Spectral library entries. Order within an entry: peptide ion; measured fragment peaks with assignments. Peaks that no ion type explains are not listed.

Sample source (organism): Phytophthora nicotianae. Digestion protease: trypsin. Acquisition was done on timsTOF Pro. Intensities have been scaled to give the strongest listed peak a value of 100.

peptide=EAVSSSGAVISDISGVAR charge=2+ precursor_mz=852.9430
- 489.278,3 = y5
- 602.354,2 = y6
- 671.306,4 = b8-H2O
- 689.316,6 = b8
- 703.375,2 = y15++
- 717.386,2 = y7
- 770.367,3 = b9-H2O
- 788.389,10 = b9
- 804.432,14 = y8
- 901.462,4 = b10
- 917.509,14 = y9
- 988.498,3 = b11
- 1016.577,7 = y10
- 1087.618,2 = y11
- 1144.625,6 = y12
- 1231.662,3 = y13
- 1318.705,2 = y14
- 1704.882,100 = precursor
Confidence: confident

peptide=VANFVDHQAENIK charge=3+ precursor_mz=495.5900
- 415.205,2 = b4-NH3
- 503.283,4 = y4
- 527.268,11 = y9++
- 574.327,9 = y5
- 613.277,4 = b11++
- 648.824,2 = y11-H2O++
- 684.835,2 = y12-NH3++
- 685.341,5 = y6-NH3
- 702.380,12 = y6
- 822.407,3 = y7-NH3
- 839.441,19 = y7
- 936.457,4 = y8-H2O
- 954.473,35 = y8
- 965.454,4 = b9-NH3
- 1036.522,2 = y9-NH3
- 1053.543,12 = y9
- 1093.522,2 = b10-H2O
- 1200.624,33 = y10
- 1297.624,16 = y11-NH3
- 1314.648,66 = y11
- 1385.692,100 = y12
Confidence: confident